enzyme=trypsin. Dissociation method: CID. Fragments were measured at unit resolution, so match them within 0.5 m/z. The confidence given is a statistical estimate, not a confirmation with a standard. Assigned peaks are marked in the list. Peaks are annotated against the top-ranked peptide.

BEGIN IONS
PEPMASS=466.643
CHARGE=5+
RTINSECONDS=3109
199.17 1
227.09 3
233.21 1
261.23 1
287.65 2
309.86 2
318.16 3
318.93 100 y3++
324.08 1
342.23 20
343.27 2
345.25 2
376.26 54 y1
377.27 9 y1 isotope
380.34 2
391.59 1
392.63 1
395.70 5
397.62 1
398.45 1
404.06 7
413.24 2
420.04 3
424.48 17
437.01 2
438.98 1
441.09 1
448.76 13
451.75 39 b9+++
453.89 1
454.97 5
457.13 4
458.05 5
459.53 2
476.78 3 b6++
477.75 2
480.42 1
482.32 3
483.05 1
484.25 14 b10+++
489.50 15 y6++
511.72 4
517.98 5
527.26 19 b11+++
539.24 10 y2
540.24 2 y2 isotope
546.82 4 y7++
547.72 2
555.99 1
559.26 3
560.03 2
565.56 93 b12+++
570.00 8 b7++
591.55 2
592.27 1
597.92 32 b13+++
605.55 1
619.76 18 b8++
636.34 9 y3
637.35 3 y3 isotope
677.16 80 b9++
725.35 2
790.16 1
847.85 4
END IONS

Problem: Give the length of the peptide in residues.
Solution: 15 residues in total.

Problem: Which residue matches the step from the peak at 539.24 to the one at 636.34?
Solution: The gap is 97.10, which matches proline (P), residue mass 97.05.

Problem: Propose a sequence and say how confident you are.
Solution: (+229.16)-HMFHVAWVDPEDPYK(+229.16) 0.98

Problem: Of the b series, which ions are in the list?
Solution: b6, b7, b8, b9, b10, b11, b12 and b13.

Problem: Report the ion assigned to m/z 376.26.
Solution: mz=376.26; ion=y1; description=the last residue (K), charge 1+

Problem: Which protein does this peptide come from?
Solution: Acetyl-CoA carboxylase 1 (ACACA, Q13085), residues 1732 to 1746.